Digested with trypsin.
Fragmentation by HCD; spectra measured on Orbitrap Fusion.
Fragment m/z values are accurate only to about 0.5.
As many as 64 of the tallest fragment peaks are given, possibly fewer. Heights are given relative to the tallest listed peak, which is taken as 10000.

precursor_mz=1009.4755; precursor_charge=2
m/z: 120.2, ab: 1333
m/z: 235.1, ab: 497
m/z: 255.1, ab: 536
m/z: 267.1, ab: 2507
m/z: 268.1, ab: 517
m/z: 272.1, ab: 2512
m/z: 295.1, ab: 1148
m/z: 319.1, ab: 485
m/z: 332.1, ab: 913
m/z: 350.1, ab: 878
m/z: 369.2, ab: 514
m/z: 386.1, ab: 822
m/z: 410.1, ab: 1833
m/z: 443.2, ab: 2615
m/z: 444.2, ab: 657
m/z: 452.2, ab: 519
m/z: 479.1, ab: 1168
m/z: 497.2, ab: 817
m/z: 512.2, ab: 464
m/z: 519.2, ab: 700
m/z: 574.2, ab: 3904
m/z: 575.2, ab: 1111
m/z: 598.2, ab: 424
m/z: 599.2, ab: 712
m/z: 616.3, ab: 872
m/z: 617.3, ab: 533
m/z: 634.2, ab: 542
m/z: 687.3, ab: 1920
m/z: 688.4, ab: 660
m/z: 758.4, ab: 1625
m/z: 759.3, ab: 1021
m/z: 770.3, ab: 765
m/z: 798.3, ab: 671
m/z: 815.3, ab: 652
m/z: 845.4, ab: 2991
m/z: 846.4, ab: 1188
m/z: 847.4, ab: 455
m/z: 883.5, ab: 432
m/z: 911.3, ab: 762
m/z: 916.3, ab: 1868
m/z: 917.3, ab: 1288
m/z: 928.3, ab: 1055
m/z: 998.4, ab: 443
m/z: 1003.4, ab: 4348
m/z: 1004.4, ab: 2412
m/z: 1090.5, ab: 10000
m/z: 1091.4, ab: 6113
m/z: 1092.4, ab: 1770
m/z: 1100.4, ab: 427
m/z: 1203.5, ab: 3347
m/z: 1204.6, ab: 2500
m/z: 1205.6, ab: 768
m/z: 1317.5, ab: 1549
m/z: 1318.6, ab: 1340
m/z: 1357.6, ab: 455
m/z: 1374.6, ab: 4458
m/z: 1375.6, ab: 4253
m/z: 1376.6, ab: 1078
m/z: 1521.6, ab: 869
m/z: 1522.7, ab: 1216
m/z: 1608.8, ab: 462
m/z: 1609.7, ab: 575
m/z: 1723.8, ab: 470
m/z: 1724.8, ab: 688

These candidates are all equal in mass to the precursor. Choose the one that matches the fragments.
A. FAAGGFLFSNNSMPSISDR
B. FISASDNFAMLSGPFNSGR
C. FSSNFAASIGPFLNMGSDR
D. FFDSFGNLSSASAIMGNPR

Answer: D, FFDSFGNLSSASAIMGNPR. The matched b and y ions number 0 for A, 1 for B, 2 for C and 21 for D.

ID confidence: confident, 99%
Fragment assignments: 255.1 y2-NH3, 267.1 a2, 272.1 y2, 295.1 b2, 369.2 y3-NH3, 386.1 y3, 410.1 b3, 443.2 y4, 444.2 y4 M+1, 479.1 b4-H2O, 497.2 b4, 574.2 y5, 575.2 y5 M+1, 616.3 a5, 687.3 y6, 688.4 y6 M+1, 758.4 y7, 759.3 y7 M+1, 798.3 b7-NH3, 815.3 b7, 845.4 y8, 846.4 y8 M+1, 911.3 b8-NH3, 916.3 y9, 917.3 y9 M+1, 928.3 b8, 998.4 b9-NH3, 1003.4 y10, 1004.4 y10 M+1, 1090.5 y11, 1091.4 y11 M+1, 1203.5 y12, 1204.6 y12 M+1, 1317.5 y13, 1318.6 y13 M+1, 1357.6 y14-NH3, 1374.6 y14, 1375.6 y14 M+1, 1521.6 y15, 1608.8 y16, 1609.7 y16 M+1, 1723.8 y17